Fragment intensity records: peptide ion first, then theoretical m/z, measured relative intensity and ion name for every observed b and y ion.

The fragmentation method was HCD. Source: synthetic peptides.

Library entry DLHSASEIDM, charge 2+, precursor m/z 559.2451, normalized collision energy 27
150.058 (730) [y1] 229.118 (160) [b2] 265.085 (1000) [y2] 366.177 (160) [b3] 370.664 (40) [b7++] 378.169 (40) [y3] 427.206 (20) [b8++] 445.190 (20) [y8++] 453.209 (110) [b4] 484.720 (50) [b9++]
524.246 (180) [b5] 611.278 (150) [b6] 740.321 (1000) [b7] 853.405 (570) [b8] 968.432 (630) [b9]

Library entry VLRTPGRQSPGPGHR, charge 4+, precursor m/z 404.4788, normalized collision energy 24
156.593 (20) [y2++] 175.119 (60) [y1] 233.630 (450) [y4++] 310.667 (20) [y6++] 312.178 (80) [y2] 332.530 (90) [b9+++] 364.881 (10) [b10+++] 369.199 (340) [y3] 383.888 (50) [b11+++] 454.775 (20) [b8++]
466.252 (300) [y4] 468.252 (60) [y13+++] 470.309 (10) [b4] 498.291 (650) [b9++] 505.947 (200) [y14+++] 523.274 (140) [y5] 573.300 (20) [y11++] 575.328 (1000) [b11++] 652.365 (40) [b13++]

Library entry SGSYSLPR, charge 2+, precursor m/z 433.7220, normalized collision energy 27
145.061 (200) [b2] 175.119 (40) [y1] 232.093 (160) [b3] 272.172 (230) [y2] 318.179 (50) [y5++] 361.695 (10) [y6++] 385.256 (170) [y3] 395.156 (10) [b4] 472.288 (1000) [y4] 635.351 (470) [y5]
722.383 (290) [y6] 779.405 (100) [y7]

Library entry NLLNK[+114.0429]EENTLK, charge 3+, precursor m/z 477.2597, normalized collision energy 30
147.113 (480) [y1] 228.134 (610) [b2] 260.197 (230) [y2] 341.218 (190) [b3] 361.245 (210) [y3] 367.190 (30) [y6++] 455.261 (30) [b4] 475.287 (460) [y4] 488.259 (530) [y7++] 545.280 (700) [y8++]
601.822 (730) [y9++] 604.330 (740) [y5] 642.333 (20) [b10++] 658.364 (210) [y10++] 733.373 (1000) [y6] 975.511 (340) [y7] 1089.553 (140) [y8]

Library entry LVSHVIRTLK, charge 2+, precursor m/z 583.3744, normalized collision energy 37
147.113 (390) [y1] 213.160 (320) [b2] 260.197 (20) [y2] 300.192 (40) [b3] 361.245 (50) [y3] 403.256 (70) [b7++] 433.782 (540) [y7++] 437.251 (150) [b4] 453.780 (100) [b8++] 477.298 (660) [y8++]
517.346 (190) [y4] 526.832 (160) [y9++] 536.319 (80) [b5] 630.430 (730) [y5] 649.403 (20) [b6] 729.498 (1000) [y6] 805.504 (20) [b7] 866.557 (300) [y7] 906.552 (40) [b8] 953.589 (960) [y8]
1052.657 (50) [y9]

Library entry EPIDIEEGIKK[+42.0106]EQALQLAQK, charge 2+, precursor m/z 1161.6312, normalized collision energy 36
147.113 (510) [y1] 227.103 (150) [b2] 275.171 (620) [y2] 346.208 (1000) [y3] 455.214 (540) [b4] 459.293 (770) [y4] 568.298 (560) [b5] 587.351 (490) [y5] 697.340 (190) [b6] 700.435 (210) [y6]
771.472 (220) [y7] 883.404 (160) [b8] 1198.679 (250) [y10] 1326.774 (240) [y11]

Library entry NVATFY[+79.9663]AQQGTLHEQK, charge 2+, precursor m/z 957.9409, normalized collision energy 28
147.113 (40) [y1] 214.119 (710) [b2] 275.171 (180) [y2] 285.156 (440) [b3] 386.203 (470) [b4] 404.214 (180) [y3] 541.273 (510) [y4] 654.357 (210) [y5] 691.809 (130) [y11++] 755.405 (110) [y6]
765.343 (240) [y12++] 776.302 (140) [b6] 812.426 (720) [y7] 815.867 (780) [y13++] 820.859 (100) [b14++] 847.339 (90) [b7] 851.385 (1000) [y14++] 900.919 (50) [y15++] 940.485 (470) [y8] 975.397 (120) [b8]
1068.543 (330) [y9] 1103.456 (50) [b9] 1139.580 (870) [y10] 1382.610 (650) [y11] 1511.668 (180) [b13] 1529.678 (460) [y12] 1630.726 (430) [y13] 1640.710 (80) [b14] 1701.763 (290) [y14]

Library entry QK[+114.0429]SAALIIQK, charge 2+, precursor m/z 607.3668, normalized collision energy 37
147.113 (790) [y1] 275.171 (940) [y2] 371.204 (120) [b2] 388.255 (1000) [y3] 458.236 (100) [b3] 501.340 (490) [y4] 600.310 (80) [b5] 614.424 (260) [y5] 685.461 (290) [y6] 713.394 (300) [b6]
756.498 (190) [y7] 826.478 (260) [b7] 843.530 (610) [y8] 939.562 (40) [b8]

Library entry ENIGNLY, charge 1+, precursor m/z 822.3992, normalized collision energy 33
182.081 (110) [y1] 244.093 (1000) [b2] 295.165 (180) [y2] 357.177 (270) [b3] 414.198 (200) [b4] 528.241 (110) [b5] 641.325 (100) [b6]

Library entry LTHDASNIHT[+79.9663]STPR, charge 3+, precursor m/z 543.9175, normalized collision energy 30
175.119 (217) [y1] 215.139 (304) [b2] 272.172 (652) [y2] 352.198 (304) [b3] 373.219 (217) [y3] 389.666 (956) [y6++] 446.208 (348) [y7++] 460.251 (522) [y4] 467.225 (174) [b4] 495.244 (478) [b9++]
546.745 (174) [y9++] 582.264 (435) [y10++] 639.777 (1000) [y11++] 641.265 (348) [y5] 708.307 (739) [y12++] 739.337 (478) [b7] 758.831 (261) [y13++] 778.324 (348) [y6] 852.421 (565) [b8]

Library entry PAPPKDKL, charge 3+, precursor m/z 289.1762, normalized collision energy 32
132.102 (100) [y1] 169.097 (1000) [b2] 260.197 (280) [y2] 266.150 (190) [b3] 300.689 (50) [y5++] 349.216 (120) [y6++] 363.203 (80) [b4] 375.224 (250) [y3] 503.319 (160) [y4] 600.372 (430) [y5]